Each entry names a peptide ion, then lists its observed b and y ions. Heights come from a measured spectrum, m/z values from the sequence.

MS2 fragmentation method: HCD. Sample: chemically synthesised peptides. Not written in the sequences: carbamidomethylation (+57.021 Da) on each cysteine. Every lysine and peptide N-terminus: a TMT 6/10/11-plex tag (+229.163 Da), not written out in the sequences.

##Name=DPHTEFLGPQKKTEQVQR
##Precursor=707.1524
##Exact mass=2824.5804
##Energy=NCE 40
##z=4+
Peak m/z & intensity & Annotation \\
175.119 & 3401 & y1 \\
290.158 & 1300 & b3^2 \\
303.178 & 300 & y2 \\
340.682 & 700 & b4^2 \\
345.197 & 10000 & b1 \\
402.246 & 100 & y3 \\
405.203 & 1000 & b5^2 \\
442.250 & 1200 & b2 \\
478.737 & 400 & b6^2 \\
530.305 & 600 & y4 \\
567.346 & 200 & y10^3 \\
579.309 & 600 & b3 \\
586.353 & 300 & y11^3 \\
659.347 & 300 & y5 \\
673.070 & 200 & y13^3 \\
749.767 & 100 & y15^3 \\
760.395 & 400 & y6 \\
795.453 & 200 & y16^3 \\
801.988 & 200 & y9^2 \\
809.399 & 400 & b5 \\
827.804 & 200 & y17^3 \\
850.515 & 500 & y10^2 \\
879.025 & 800 & y11^2 \\
935.567 & 300 & y12^2 \\
1009.102 & 200 & y13^2 \\
1073.623 & 100 & y14^2 \\
1124.147 & 400 & y15^2 \\
1602.969 & 200 & y9 \\

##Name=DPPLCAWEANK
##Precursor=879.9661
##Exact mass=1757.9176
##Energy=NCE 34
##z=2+
Peak m/z & intensity & Annotation \\
345.197 & 10000 & b1 \\
376.276 & 1100 & y1 \\
442.250 & 700 & b2 \\
490.319 & 1000 & y2 \\
561.356 & 1700 & y3 \\
652.387 & 600 & b4 \\
659.345 & 400 & y9^2 \\
690.398 & 1000 & y4 \\
707.871 & 6699 & y10^2 \\
812.417 & 400 & b5 \\
876.478 & 900 & y5 \\
883.455 & 400 & b6 \\
947.515 & 600 & y6 \\
1069.534 & 200 & b7 \\
1107.545 & 500 & y7 \\
1198.576 & 300 & b8 \\
1220.630 & 200 & y8 \\
1269.614 & 200 & b9 \\
1317.682 & 400 & y9 \\
1414.735 & 1801 & y10 \\

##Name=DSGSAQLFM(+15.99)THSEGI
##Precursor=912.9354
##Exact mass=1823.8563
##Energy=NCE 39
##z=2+
Peak m/z & intensity & Annotation \\
189.123 & 200 & y2 \\
345.197 & 2300 & b1 \\
405.198 & 100 & y4 \\
432.229 & 600 & b2 \\
489.251 & 700 & b3 \\
542.257 & 1400 & y5 \\
576.283 & 2500 & b4 \\
625.298 & 300 & y11^2 \\
643.305 & 400 & y6 \\
647.320 & 3301 & b5 \\
710.840 & 100 & b11^2 \\
754.356 & 200 & b12^2 \\
775.378 & 10000 & b6 \\
847.388 & 100 & b14^2 \\
888.462 & 5601 & b7 \\
1035.531 & 2700 & b8 \\
1182.566 & 300 & b9 \\
1283.614 & 200 & b10 \\

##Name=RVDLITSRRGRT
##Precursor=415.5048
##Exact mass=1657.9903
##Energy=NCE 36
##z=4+
Peak m/z & intensity & Annotation \\
193.639 & 900 & b1^2 \\
243.174 & 100 & b2^2 \\
245.148 & 200 & y4^2 \\
300.687 & 10000 & b3^2 \\
333.188 & 300 & y3 \\
353.884 & 600 & y9^3 \\
357.229 & 800 & b4^2 \\
366.715 & 200 & y6^2 \\
390.910 & 300 & b8^3 \\
413.771 & 700 & b5^2 \\
417.239 & 100 & y7^2 \\
442.944 & 200 & b9^3 \\
461.951 & 500 & b10^3 \\
464.295 & 200 & b6^2 \\
473.781 & 100 & y8^2 \\
489.289 & 100 & y4 \\
507.811 & 200 & b7^2 \\
530.323 & 200 & y9^2 \\
600.367 & 100 & b3 \\

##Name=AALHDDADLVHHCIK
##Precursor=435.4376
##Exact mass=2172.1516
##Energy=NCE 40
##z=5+
Peak m/z & intensity & Annotation \\
301.207 & 2600 & b1 \\
311.697 & 2800 & b4^2 \\
369.211 & 3999 & b5^2 \\
372.244 & 7402 & b2 \\
376.276 & 9702 & y1 \\
393.728 & 2200 & y4^2 \\
426.724 & 9502 & b6^2 \\
462.243 & 2400 & b7^2 \\
463.244 & 400 & b11^3 \\
485.328 & 10000 & b3 \\
489.360 & 2900 & y2 \\
519.756 & 8799 & b8^2 \\
576.298 & 600 & b9^2 \\
622.387 & 700 & b4 \\
625.847 & 100 & y8^2 \\
649.390 & 4199 & y3 \\
737.414 & 300 & b5 \\
786.449 & 1100 & y4 \\
852.441 & 200 & b6 \\
923.508 & 100 & y5 \\
1038.505 & 700 & b8 \\
1151.589 & 300 & b9 \\
1250.688 & 300 & y8 \\

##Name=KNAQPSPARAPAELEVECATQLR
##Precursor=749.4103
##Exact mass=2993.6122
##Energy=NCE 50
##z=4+
Peak m/z & intensity & Annotation \\
175.119 & 10000 & y1 \\
288.203 & 2000 & y2 \\
294.218 & 2000 & b1^2 \\
351.239 & 5200 & b2^2 \\
386.758 & 5098 & b3^2 \\
416.262 & 1200 & y3 \\
450.787 & 10000 & b4^2 \\
470.286 & 300 & b9^3 \\
499.313 & 900 & b5^2 \\
517.309 & 1400 & y4 \\
526.316 & 300 & b11^3 \\
542.829 & 4600 & b6^2 \\
549.995 & 300 & b12^3 \\
587.428 & 1899 & b1 \\
588.346 & 1600 & y5 \\
593.009 & 1400 & b13^3 \\
626.874 & 1000 & b8^2 \\
630.704 & 400 & b14^3 \\
673.718 & 700 & b15^3 \\
701.471 & 2600 & b2 \\
704.925 & 700 & b9^2 \\
740.443 & 200 & b10^2 \\
748.377 & 2900 & y6 \\
772.508 & 1899 & b3 \\
824.488 & 300 & b12^2 \\
877.420 & 2900 & y7 \\
889.010 & 1300 & b13^2 \\
900.567 & 2800 & b4 \\
976.488 & 1600 & y8 \\
1010.073 & 400 & b15^2 \\
1084.651 & 400 & b6 \\
1105.531 & 700 & y9 \\
1218.615 & 800 & y10 \\
1347.657 & 600 & y11 \\
1418.694 & 300 & y12 \\
1515.747 & 800 & y13 \\
1586.784 & 300 & y14 \\

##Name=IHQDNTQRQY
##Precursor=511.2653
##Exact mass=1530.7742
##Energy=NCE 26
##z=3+
Peak m/z & intensity & Annotation \\
182.081 & 1500 & y1 \\
240.660 & 1300 & b2^2 \\
304.690 & 4700 & b3^2 \\
343.254 & 1801 & b1 \\
362.203 & 7798 & b4^2 \\
419.224 & 4199 & b5^2 \\
466.241 & 1200 & y3 \\
469.748 & 1200 & b6^2 \\
480.313 & 10000 & b2 \\
526.741 & 1400 & y8^2 \\
594.299 & 3000 & y4 \\
611.828 & 1700 & b8^2 \\
675.857 & 1801 & b9^2 \\
695.347 & 3601 & y5 \\
809.390 & 5698 & y6 \\
924.417 & 5698 & y7 \\
1052.476 & 800 & y8 \\

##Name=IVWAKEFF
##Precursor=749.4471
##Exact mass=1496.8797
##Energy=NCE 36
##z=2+
Peak m/z & intensity & Annotation \\
343.254 & 10000 & b1 \\
442.323 & 3201 & b2 \\
528.852 & 500 & b5^2 \\
593.373 & 1801 & b6^2 \\
628.402 & 1000 & b3 \\
666.908 & 700 & b7^2 \\
699.439 & 600 & b4 \\
799.455 & 700 & y4 \\
870.492 & 1200 & y5 \\
1056.572 & 1200 & y6 \\
1155.640 & 1200 & y7 \\

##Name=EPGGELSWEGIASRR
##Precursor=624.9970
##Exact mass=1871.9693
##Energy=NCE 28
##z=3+
Peak m/z & intensity & Annotation \\
330.201 & 10000 & y6^2 \\
359.213 & 5000 & b1 \\
587.820 & 5000 & y10^2 \\
757.889 & 10000 & y14^2 \\